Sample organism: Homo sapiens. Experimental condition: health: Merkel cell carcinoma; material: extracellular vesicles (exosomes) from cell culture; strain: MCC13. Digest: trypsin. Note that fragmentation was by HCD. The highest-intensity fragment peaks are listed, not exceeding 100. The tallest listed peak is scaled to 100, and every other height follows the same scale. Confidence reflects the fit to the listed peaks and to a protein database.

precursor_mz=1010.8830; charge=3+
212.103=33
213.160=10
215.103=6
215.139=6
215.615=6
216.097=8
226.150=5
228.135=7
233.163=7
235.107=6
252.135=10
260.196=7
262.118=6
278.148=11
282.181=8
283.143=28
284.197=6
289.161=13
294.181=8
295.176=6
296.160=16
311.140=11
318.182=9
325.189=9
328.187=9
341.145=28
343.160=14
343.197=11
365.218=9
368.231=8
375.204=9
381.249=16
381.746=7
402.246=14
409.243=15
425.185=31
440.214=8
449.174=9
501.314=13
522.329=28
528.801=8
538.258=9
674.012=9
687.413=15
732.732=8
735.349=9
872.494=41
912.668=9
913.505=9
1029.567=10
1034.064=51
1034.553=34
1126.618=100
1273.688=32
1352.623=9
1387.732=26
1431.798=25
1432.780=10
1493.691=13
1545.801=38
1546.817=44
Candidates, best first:
1. YFNIDVLVPPTIIGTNFPNEVSVVLNR (confidence 99%)
Mass error: +1.5 ppm | Explained intensity: 67% | Cleavages seen: 12 of 26 | From protein: Hemicentin-1 (HMCN1, Q96RW7) | Species: Homo sapiens | Precursor neutral mass: 3029.627 Da
Interpreted peaks:
internal-PN: 212.10
internal-VL: 213.16
internal-DV: 215.10
internal-TI: 215.14
internal-TN: 216.10
internal-NI: 228.14
internal-FN: 262.12
internal-PPT-H2O: 278.15
a2+: 283.14
internal-IIG: 284.20
y2+: 289.16
internal-VPP: 294.18
internal-PPT: 296.16
b2+: 311.14
internal-IDV: 328.19
internal-PNE: 341.15
internal-NID: 343.16
internal-FNI: 375.20
y3+: 402.25
internal-PPTI: 409.24
b3+: 425.19
internal-PNEV: 440.21
y4+: 501.31
internal-PPTII: 522.33
y6+: 687.41
y9+: 1029.57
y19++: 1034.06
y10+: 1126.62
y11+: 1273.69
y12+: 1387.73
y14+: 1545.80
y14+ M+1: 1546.82